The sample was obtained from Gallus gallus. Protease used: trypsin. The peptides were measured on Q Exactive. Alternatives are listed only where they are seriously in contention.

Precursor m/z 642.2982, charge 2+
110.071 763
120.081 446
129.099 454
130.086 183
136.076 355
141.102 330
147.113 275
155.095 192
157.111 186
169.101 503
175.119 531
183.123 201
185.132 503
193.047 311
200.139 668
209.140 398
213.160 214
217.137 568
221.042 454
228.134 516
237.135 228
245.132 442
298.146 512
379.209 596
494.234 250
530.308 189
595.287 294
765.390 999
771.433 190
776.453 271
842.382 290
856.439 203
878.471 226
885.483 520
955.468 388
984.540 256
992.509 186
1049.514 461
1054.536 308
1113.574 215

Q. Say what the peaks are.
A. 765.390 = y(7) | 379.209 = y(3) | 175.119 = y(1) | 221.042 = b(2) | 120.081 = immonium F | 193.047 = a(2) | 595.287 = y(5) | 494.234 = y(4) | 878.471 = y(8) | 992.509 = y(9)

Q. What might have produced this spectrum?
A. C(+45.99)AANLGLTN(+0.98)GFR, 99%